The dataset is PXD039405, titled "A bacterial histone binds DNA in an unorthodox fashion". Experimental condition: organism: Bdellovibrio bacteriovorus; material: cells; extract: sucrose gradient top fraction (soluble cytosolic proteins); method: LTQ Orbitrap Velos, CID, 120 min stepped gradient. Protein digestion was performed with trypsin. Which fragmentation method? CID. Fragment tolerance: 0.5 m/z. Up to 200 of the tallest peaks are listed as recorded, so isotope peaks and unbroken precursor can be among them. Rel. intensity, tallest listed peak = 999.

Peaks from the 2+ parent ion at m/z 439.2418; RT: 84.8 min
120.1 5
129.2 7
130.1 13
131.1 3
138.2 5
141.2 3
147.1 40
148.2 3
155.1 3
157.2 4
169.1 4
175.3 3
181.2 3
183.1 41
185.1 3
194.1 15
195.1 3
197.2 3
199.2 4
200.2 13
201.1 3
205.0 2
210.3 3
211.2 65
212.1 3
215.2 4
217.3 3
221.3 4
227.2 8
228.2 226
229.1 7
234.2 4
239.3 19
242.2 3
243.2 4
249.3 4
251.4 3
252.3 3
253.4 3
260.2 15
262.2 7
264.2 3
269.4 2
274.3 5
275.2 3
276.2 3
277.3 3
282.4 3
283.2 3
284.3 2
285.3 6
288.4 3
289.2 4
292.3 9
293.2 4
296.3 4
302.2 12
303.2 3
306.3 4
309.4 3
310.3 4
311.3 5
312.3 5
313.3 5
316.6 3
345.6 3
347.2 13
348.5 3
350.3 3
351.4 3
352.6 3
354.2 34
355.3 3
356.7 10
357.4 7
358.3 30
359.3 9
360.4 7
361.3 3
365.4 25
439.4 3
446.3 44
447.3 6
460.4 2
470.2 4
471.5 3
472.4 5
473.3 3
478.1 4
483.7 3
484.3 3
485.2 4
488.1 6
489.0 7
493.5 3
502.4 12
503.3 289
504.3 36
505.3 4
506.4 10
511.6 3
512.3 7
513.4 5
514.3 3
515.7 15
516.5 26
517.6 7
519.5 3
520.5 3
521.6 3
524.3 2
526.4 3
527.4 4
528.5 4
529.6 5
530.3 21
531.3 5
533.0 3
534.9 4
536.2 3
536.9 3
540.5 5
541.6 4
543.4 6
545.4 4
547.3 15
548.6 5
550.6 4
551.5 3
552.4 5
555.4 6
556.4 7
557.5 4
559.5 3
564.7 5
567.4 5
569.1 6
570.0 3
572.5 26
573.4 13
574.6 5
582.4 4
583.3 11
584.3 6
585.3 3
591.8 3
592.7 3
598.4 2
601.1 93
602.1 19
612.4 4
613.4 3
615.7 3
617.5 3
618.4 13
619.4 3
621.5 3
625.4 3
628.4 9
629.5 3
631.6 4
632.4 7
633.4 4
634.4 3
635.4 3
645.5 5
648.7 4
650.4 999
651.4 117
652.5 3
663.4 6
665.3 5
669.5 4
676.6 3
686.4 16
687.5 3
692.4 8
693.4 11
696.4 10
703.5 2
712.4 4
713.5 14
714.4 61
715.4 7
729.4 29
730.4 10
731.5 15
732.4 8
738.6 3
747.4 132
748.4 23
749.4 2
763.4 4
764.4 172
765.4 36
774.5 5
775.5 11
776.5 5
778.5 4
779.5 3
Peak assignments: y1 +K = 147.1, y4 +DAI = 446.3, y5 +G = 503.3, y6 +F = 650.4, y7 +N = 764.4, b2 +IN = 228.2, y7-17 = 747.4, b2-17 = 211.2, b3-17 = 358.3, b5-17 = 530.3, b7-17 = 714.4, b3-17 iso1 = 359.3, y4 iso1 = 447.3, y5 iso1 = 504.3, b5-17 iso1 = 531.3, y6 iso1 = 651.4, b7-17 iso1 = 715.4, y7-17 iso1 = 748.4, y7 iso1 = 765.4
Candidate sequences:
- INFGDAIK (0.50)
- LNFGDAIK (0.50)